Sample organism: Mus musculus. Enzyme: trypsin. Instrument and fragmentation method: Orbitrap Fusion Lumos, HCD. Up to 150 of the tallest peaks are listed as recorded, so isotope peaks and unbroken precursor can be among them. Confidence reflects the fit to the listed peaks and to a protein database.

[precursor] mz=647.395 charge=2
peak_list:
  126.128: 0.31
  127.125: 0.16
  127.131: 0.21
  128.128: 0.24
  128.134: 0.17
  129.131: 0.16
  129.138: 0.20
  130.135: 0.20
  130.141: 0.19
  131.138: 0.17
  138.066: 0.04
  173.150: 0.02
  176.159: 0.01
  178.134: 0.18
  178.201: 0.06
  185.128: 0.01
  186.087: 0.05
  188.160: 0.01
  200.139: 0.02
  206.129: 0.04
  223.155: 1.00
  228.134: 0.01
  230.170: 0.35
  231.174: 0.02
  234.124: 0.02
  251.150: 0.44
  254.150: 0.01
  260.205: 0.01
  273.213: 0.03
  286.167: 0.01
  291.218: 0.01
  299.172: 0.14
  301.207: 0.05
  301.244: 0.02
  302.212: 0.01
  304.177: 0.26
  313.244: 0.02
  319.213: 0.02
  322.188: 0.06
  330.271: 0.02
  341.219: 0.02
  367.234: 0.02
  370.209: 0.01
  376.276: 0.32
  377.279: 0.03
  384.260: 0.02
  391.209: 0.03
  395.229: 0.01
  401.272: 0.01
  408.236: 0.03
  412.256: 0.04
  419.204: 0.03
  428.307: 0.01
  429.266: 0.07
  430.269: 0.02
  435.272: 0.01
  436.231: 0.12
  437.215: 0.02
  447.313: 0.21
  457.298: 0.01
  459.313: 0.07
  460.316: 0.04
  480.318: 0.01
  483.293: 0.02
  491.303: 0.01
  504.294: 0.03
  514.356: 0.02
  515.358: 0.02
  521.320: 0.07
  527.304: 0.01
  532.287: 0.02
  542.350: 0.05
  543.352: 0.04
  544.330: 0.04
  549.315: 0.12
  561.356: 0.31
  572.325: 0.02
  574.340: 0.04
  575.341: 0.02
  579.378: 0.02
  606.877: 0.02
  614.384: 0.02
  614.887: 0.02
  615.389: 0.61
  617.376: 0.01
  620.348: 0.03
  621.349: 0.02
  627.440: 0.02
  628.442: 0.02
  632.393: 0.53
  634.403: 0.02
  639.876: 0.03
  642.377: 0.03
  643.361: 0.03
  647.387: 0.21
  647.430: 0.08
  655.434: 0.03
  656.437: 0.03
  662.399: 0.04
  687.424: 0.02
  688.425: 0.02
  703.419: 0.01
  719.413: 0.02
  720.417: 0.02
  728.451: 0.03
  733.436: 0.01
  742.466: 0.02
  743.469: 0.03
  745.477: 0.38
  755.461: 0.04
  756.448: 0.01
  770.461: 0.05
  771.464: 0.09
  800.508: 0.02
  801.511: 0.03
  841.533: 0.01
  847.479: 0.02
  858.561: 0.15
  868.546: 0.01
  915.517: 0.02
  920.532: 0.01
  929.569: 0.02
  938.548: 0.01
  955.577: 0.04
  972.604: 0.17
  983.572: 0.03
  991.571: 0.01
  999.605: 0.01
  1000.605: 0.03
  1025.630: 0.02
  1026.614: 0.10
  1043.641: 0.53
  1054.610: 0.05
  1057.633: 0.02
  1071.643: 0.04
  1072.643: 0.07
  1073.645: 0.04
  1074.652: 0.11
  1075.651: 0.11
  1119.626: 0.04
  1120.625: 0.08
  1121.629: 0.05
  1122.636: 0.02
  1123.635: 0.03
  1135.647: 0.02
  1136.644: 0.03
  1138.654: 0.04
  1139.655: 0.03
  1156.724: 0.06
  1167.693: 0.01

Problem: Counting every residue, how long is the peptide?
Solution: Its length is 10 residues.

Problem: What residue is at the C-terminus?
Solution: That is lysine (K).

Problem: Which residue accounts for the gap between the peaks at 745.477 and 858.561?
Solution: The gap amounts to 113.084; the matching residue is leucine or isoleucine (L/I) at residue mass 113.084.

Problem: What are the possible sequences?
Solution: HIANLLANAK(tmt) (confidence 99%)

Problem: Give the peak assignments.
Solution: {"126.128": "reporter ion", "127.125": "reporter ion", "127.131": "reporter ion", "128.128": "reporter ion", "128.134": "reporter ion", "129.131": "reporter ion", "129.138": "reporter ion", "130.135": "reporter ion", "130.141": "reporter ion", "131.138": "reporter ion", "185.128": "internal IA", "186.087": "internal AN", "200.139": "internal NL-28", "223.155": "a2", "228.134": "internal NL", "230.170": "cleaved tag", "231.174": "cleaved tag isotope", "251.150": "b2", "299.172": "internal IAN", "304.177": "b3-18", "322.188": "b3", "341.219": "internal NLL", "370.209": "internal LANA", "376.276": "y1", "377.279": "y1 isotope", "408.236": "a4", "412.256": "internal IANL", "419.204": "b4-17", "436.231": "b4", "447.313": "y2", "521.320": "a5", "532.287": "b5-17", "544.330": "y3-17", "549.315": "b5", "561.356": "y3", "614.384": "y4-18", "632.393": "y4", "634.403": "a6", "662.399": "b6", "728.451": "y5-17", "733.436": "b7", "745.477": "y5", "841.533": "y6-17", "847.479": "b8", "858.561": "y6", "955.577": "y7-17", "972.604": "y7", "1026.614": "y8-17", "1043.641": "y8", "1156.724": "y9"}

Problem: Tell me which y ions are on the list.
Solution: y1, y2, y3, y4, y5, y6, y7, y8 and y9.

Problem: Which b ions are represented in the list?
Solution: b2, b3, b4, b5, b6, b7 and b8.

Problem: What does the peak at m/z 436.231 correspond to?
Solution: At m/z 436.231: b4, corresponding to the first 4 residues (HIAN), charge 1+.